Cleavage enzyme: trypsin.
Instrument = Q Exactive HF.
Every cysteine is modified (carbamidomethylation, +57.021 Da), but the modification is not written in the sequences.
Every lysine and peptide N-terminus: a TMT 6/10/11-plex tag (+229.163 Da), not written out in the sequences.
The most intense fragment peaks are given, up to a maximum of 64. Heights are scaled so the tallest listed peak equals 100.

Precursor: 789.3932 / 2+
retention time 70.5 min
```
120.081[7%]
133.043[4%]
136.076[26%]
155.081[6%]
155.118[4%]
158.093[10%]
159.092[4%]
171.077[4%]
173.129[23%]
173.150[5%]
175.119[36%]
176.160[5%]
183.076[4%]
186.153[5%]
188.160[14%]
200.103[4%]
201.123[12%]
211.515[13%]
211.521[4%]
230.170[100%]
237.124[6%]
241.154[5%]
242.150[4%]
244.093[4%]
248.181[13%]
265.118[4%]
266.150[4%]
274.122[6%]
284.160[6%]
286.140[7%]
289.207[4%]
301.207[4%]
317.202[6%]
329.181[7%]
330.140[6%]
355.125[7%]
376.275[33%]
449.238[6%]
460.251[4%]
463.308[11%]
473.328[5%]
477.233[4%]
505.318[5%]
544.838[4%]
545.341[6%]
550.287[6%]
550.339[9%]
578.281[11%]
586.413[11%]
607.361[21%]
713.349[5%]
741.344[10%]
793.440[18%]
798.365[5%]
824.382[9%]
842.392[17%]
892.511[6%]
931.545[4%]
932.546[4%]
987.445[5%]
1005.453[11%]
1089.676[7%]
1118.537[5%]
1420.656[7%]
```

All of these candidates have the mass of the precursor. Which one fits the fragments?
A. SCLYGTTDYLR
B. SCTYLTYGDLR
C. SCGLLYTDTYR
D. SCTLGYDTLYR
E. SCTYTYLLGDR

Final answer: E, SCTYTYLLGDR. Matched b and y ions stand at 3 for A, 7 for B, 3 for C, 4 for D and 9 for E.

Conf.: 99%
What each peak is:
ion	m/z
y1	175.119
y4	460.251
b1	317.202
b2	477.233
b3	578.281
b4	741.344
b5	842.392
b6	1005.453
b7	1118.537
y1-NH3	158.093
y3-NH3	330.140
b5-H2O	824.382
b6-H2O	987.445
a1	289.207
a2	449.238
a3	550.287
a4	713.349
LGD internal	286.140
Imm-C(cam)	133.043
Imm-Y	136.076
intact tag	230.170